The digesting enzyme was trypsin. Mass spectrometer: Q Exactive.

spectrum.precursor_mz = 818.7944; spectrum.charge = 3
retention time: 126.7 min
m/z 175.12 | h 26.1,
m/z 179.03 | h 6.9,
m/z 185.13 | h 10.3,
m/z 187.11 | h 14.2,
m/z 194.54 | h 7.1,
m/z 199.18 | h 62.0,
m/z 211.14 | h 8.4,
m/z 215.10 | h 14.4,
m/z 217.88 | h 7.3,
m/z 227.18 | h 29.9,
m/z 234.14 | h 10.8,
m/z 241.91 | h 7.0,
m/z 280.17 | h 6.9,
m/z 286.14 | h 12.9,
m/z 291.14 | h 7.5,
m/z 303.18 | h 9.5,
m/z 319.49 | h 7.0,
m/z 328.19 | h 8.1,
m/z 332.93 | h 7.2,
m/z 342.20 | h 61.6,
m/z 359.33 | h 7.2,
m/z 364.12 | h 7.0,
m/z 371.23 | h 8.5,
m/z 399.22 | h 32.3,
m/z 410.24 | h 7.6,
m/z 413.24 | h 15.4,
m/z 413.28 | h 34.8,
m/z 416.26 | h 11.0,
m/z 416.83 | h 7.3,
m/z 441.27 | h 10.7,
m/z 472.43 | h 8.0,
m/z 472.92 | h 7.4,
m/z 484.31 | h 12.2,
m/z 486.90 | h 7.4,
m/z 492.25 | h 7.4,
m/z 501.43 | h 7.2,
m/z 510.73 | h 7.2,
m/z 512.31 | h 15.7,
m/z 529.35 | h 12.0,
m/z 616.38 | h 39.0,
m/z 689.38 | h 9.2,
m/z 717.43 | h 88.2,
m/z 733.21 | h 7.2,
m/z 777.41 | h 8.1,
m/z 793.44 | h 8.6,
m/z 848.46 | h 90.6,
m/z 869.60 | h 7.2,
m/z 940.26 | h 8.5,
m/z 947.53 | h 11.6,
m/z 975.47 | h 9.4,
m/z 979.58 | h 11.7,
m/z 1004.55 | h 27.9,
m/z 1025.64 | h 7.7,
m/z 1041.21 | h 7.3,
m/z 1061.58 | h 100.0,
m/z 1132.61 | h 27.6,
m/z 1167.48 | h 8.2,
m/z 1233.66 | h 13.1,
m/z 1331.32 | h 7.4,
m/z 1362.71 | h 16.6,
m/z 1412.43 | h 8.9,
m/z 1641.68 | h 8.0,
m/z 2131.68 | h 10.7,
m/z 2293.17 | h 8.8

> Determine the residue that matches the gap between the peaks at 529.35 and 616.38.
The peaks are 87.03 apart, matching serine (S) with residue mass 87.03.

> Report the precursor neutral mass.
It comes to 2453.361 Da, via (m/z − 1.00728) × 3.

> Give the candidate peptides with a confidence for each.
LLDVAPLSLGIETAGGVMTSLIQR
Estimated probability: 99%
Other candidates: -

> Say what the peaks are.
* 175.12 = y1
* 187.11 = internal-DV-CO
* 199.18 = a2
* 211.14 = internal-PL
* 215.10 = internal-DV
* 227.18 = b2
* 286.14 = internal-DVA
* 303.18 = y2
* 328.19 = internal-LDV
* 342.20 = b3
* 371.23 = internal-LSLG
* 399.22 = internal-LDVA
* 413.24 = internal-LGIE
* 413.28 = a4
* 416.26 = y3
* 441.27 = b4
* 484.31 = a5
* 512.31 = b5
* 529.35 = y4
* 616.38 = y5
* 717.43 = y6
* 848.46 = y7
* 947.53 = y8
* 979.58 = b10
* 1004.55 = y9
* 1061.58 = y10
* 1132.61 = y11
* 1233.66 = y12
* 1362.71 = y13

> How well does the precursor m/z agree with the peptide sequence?
Compared with the calculated m/z (818.7927), the error amounts to +2.0 ppm.

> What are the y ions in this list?
y1, y2, y3, y4, y5, y6, y7, y8, y9, y10, y11, y12 and y13.